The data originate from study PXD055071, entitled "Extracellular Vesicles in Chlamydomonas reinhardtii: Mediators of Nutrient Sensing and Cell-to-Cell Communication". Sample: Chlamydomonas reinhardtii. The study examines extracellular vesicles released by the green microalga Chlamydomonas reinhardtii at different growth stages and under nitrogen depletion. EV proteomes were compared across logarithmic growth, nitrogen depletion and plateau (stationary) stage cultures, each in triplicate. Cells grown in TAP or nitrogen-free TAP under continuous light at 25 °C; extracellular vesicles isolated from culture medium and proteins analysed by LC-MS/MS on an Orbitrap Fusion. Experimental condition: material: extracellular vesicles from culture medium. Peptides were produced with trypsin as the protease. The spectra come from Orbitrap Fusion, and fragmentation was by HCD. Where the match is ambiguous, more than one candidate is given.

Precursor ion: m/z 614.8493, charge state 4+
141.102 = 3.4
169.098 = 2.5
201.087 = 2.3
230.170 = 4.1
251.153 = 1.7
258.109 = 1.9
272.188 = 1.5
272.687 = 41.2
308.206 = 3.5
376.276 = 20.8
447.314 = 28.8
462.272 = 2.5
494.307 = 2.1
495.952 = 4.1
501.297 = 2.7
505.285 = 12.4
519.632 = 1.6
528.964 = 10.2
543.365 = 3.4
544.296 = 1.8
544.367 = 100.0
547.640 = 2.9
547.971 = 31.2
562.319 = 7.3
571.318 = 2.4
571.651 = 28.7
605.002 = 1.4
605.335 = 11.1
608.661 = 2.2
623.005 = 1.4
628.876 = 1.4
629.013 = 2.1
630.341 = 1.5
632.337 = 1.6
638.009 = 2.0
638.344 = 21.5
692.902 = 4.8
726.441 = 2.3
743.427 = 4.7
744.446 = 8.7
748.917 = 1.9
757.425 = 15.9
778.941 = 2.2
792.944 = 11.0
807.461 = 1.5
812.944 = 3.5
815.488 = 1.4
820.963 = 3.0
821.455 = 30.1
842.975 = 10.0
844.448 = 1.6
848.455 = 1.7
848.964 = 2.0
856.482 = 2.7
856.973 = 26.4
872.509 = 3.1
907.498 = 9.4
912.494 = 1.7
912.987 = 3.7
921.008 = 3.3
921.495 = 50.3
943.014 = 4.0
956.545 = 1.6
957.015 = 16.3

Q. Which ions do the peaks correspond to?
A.
141.102: internal PA-CO
169.098: internal PA
201.087: internal EA
230.170: cleaved tag
251.153: b2++
258.109: internal QE
272.687: y3++
308.206: y4++
376.276: y1
447.314: y2
462.272: b8+++
494.307: b4++
501.297: b2
505.285: b9+++
528.964: b10+++
544.367: y3
547.971: b11+++
571.651: b12+++
628.876: b7++
630.341: b3
638.344: b14+++
692.902: b8++
726.441: y5-H2O
744.446: y5
748.917: b9-NH3++
757.425: b9++
792.944: b10++
812.944: b11-NH3++
815.488: y6
821.455: b11++
848.455: b12-NH3++
848.964: b12-NH3++ 13C
856.973: b12++
872.509: y7
912.494: b13-H2O++
912.987: b13-NH3++
921.495: b13++
957.015: b14++

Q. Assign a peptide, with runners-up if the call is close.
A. (+229.16)-RDEK(+229.16)PATQEAGAEAPAK(+229.16) 0.99